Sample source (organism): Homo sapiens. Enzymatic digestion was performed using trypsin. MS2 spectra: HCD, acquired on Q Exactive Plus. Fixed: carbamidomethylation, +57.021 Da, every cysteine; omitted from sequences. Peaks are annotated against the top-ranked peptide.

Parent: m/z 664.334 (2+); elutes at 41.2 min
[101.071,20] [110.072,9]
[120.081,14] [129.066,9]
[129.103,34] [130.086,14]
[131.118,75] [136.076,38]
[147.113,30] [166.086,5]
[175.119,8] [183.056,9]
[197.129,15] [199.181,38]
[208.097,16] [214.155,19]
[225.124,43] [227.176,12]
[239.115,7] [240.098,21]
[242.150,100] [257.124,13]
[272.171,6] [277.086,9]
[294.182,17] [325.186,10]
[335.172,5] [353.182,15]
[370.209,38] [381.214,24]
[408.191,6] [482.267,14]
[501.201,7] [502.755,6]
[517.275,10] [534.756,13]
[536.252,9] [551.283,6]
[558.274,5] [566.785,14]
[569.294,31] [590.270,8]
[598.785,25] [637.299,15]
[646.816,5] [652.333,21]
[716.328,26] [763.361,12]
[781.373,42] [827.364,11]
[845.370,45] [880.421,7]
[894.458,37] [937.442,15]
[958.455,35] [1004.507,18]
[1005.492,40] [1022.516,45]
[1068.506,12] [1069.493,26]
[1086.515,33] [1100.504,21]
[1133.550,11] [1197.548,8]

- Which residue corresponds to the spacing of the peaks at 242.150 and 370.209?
  Difference 128.059, in line with glutamine (Q) (residue mass 128.059).

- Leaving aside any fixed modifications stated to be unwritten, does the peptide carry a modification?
  Yes, this peptide has oxidation on M6.

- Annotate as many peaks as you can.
  y1 147.113
y2 294.182
y3 381.214
y5 569.294
y6 716.328
y7 845.370
y8 958.455
y9 1086.515
b2 242.150
b3 370.209
y1-H2O 129.103
y1-NH3 130.086
y5-H2O 551.283
y6-CH4SO 652.333
y7-CH4SO 781.373
y7-H2O 827.364
y8-CH4SO 894.458
y9-CH4SO 1022.516
y9-H2O 1068.506
y9-NH3 1069.493
y9-H2O 2+ 534.756
y10-NH3 1197.548
y10-H2O 2+ 598.785
b2-NH3 225.124
b3-NH3 353.182
a2 214.155
int(QQ) 257.124
int(EM(+15.99)) 277.086
Q immonium 101.071
F immonium 120.081

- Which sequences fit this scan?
  IQQIEM(+15.99)STSFK, 99%

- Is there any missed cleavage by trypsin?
  Zero missed sites.